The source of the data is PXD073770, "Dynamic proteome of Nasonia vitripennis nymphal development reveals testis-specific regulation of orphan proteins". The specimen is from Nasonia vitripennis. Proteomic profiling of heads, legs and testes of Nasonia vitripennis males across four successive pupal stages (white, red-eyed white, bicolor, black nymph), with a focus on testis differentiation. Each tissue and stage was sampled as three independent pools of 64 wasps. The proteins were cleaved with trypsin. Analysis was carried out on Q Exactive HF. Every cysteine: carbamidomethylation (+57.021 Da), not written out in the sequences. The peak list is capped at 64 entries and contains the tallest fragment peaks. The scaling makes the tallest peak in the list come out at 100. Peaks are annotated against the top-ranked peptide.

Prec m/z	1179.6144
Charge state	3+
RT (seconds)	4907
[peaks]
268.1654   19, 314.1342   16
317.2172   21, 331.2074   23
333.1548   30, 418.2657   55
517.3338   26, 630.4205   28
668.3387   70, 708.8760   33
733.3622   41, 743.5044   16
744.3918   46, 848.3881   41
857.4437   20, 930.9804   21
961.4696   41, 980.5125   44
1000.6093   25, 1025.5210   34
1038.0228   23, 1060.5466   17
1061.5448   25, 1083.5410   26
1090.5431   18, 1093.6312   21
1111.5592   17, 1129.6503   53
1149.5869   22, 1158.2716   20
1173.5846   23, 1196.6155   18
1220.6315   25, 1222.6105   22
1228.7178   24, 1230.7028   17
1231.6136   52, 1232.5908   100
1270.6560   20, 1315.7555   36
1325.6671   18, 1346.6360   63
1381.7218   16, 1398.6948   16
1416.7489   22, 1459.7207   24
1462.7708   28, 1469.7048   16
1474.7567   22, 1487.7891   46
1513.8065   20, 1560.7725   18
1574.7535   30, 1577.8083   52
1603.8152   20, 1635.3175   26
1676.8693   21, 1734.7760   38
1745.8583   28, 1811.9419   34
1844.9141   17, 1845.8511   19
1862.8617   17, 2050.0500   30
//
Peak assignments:
y3	317.2172
y4	418.2657
y5	517.3338
y6	630.4205
y7	743.5044
y9	1000.6093
y10	1129.6503
y11	1228.7178
y12	1315.7555
y13	1462.7708
y14	1577.8083
y15	1676.8693
y18	2050.0500
y18++	1025.5210
y22++	1222.6105
y30++	1635.3175
b3	268.1654
b11	1093.6312
b12	1230.7028
b14	1416.7489
b14++	708.8760
b15	1487.7891
b15++	744.3918
b17++	857.4437
b18++	930.9804
b19++	980.5125
b20++	1038.0228
b21++	1111.5592
y14-CH4SO	1513.8065
y14-NH3	1560.7725
y23-NH3++	1270.6560
p-CH4SO+++	1158.2716
p-H2O+++	1173.5846
internal PTD	314.1342
Ranked matches:
- GPIPTDKLASIHADAPEFVDM[Oxidation]SVEQEILVTGIK | almost certain
Modifications: oxidation on M21; Chemical formula: C157H254N38O52S; Calculated monoisotopic mass: 3535.8120 Da; Mass error: +2.6 ppm; Explained intensity: 50%; Cleavages seen: 18 of 32; From protein: ATP synthase subunit beta (A0A7M6UFJ1); Neutral mass: 3535.821 Da; Stretches of unproven order: G1-I3, P4-I11, A13-D14, P16-E17, Q25-E26, G31-K33